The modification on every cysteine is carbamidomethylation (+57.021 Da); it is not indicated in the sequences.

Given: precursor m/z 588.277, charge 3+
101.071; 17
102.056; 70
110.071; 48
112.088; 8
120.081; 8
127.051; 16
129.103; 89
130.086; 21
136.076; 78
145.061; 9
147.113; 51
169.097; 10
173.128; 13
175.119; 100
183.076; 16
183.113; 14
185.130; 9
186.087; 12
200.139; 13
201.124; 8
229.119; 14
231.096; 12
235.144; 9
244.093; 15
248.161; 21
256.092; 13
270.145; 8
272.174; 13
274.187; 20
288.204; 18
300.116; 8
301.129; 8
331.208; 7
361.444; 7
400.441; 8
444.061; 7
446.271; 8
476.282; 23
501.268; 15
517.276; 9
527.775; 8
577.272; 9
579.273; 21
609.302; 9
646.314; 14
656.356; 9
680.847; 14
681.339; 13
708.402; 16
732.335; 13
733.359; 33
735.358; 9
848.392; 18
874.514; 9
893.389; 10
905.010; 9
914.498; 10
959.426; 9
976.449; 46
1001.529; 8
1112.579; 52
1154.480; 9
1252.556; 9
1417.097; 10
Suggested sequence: GSEEGGASSSSTHITSLR, 0.90
Mods: none
Molecular formula: C69H115N23O31
Explained intensity: 32%
Cleavages seen: 7 of 17
From protein: Ubiquitin-protein ligase, putative (Tb04.5E12.890, Q580A5)
Protein positions: 237-254
Protein's organism: Trypanosoma brucei
Order not shown by the fragments: G1-S2, G5-S9, S11-I14, T15-S16
Annotated peaks: immonium E 102.056 | immonium H 110.071 | immonium R-NH3 112.088 | b2-H2O+ 127.051 | b2+ 145.061 | y1+ 175.119 | internal GGA 186.087 | internal EGG 244.093 | b3-H2O+ 256.092 | y2+ 288.204 | y4+ 476.282 | y9++ 501.268 | y14++ 680.847 | y6-H2O+ 708.402 | y8+ 914.498 | y9+ 1001.529

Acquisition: Sample from Trypanosoma brucei. Conditions of this sample: material: cells; time: bloodstream form. Cleavage enzyme: trypsin. Data were collected on Q Exactive. Peaks come from MaxQuant's processed lists, in which most multiply charged fragments are given as 1+.